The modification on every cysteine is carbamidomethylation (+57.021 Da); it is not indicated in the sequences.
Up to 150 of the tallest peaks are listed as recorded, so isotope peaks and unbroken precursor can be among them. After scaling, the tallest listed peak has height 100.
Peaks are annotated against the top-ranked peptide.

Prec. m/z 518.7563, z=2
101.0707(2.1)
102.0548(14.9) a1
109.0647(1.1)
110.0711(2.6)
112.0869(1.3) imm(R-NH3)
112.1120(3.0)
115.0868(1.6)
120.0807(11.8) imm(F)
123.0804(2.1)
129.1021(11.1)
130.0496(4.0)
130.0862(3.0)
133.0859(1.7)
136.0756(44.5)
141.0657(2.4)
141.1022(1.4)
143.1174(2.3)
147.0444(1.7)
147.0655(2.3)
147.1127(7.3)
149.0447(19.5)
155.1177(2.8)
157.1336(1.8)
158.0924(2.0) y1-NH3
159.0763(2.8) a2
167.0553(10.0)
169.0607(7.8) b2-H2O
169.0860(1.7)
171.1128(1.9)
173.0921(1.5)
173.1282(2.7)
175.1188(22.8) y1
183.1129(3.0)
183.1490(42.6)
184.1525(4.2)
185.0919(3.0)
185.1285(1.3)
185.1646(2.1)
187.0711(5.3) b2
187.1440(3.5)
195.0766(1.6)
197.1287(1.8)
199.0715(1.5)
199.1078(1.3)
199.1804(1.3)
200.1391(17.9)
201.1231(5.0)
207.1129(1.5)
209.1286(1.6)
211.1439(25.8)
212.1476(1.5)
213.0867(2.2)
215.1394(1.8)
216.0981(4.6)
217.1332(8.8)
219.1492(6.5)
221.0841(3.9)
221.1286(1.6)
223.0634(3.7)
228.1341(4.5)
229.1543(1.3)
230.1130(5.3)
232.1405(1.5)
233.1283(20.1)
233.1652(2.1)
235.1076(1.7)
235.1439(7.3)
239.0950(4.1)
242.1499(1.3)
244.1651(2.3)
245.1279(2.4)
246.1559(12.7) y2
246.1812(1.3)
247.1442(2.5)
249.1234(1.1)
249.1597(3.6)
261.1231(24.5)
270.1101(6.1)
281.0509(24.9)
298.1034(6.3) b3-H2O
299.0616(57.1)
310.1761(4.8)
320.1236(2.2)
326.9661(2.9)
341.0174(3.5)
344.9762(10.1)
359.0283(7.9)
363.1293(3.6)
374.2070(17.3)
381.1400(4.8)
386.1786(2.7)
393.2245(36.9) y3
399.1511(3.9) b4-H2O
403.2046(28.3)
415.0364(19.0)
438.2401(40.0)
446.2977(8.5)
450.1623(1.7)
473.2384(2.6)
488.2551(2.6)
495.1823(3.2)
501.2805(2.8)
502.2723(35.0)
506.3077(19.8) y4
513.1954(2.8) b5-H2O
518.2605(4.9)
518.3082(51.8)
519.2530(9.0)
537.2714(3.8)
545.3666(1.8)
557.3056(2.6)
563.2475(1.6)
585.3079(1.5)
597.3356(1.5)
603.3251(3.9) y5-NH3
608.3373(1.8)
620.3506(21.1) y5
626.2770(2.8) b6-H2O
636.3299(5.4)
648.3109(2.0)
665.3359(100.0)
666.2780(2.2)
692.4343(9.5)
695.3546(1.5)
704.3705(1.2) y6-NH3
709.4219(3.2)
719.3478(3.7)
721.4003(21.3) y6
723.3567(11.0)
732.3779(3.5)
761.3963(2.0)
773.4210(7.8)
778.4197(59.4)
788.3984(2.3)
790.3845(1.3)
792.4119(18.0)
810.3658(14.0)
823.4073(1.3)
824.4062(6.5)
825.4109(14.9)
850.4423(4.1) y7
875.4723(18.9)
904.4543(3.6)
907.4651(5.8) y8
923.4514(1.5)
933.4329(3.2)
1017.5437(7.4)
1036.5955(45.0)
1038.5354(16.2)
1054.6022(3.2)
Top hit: EGETNIFAR [almost certain]
Modifications: none | Chemical formula: C44H69N13O16 | Monoisotopic mass: 1035.4985 Da | Precursor mass error: -0.5 ppm | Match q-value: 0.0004 | Observed mass: 1035.498 Da

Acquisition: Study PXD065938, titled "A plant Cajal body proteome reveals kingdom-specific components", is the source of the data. The specimen is from Nicotiana benthamiana. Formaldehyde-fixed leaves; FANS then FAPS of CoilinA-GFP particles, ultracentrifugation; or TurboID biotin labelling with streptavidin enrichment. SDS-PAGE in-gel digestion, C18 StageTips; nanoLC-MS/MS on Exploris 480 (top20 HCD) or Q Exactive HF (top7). Conditions of this sample: material: leaf nuclear fractions and isolated Cajal bodies; extract: fluorescence-activated sorted nuclei and particles, crosslink reversed; method: label-free, Orbitrap Exploris 480, top20 HCD; pooled peak list. Proteolysis: trypsin. The peak lists were processed by MaxQuant, which moves fragments of known charge to their 1+ m/z.